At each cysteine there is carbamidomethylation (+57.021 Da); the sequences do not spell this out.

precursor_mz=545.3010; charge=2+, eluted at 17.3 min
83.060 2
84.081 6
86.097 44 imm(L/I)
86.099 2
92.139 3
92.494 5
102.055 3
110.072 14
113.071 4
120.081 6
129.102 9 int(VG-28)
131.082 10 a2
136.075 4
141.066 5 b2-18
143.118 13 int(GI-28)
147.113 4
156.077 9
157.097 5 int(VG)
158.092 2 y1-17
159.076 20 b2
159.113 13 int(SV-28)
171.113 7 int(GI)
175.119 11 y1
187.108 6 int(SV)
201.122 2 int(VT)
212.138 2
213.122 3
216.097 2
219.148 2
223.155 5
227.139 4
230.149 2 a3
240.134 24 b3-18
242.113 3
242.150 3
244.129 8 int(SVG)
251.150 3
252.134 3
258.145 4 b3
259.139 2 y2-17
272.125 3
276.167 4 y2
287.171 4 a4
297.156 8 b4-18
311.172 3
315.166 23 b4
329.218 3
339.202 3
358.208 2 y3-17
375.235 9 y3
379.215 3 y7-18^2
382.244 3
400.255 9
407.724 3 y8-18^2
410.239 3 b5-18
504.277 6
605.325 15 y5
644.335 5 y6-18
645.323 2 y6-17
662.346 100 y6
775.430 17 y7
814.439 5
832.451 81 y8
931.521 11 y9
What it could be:
  ASVGIGSE(me)VTR (prob. 55%)

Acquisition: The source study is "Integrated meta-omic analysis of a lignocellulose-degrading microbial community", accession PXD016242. Recorded for this sample: organism: SEM1b microbial consortium (Ruminiclostridium thermocellum, Coprothermobacter proteolyticus, Methanothermobacter thermautotrophicus and others); material: cells from culture; medium: spruce cellulose medium; time: 38 h. The digest was prepared with trypsin. Which instrument and fragmentation? Q Exactive and HCD.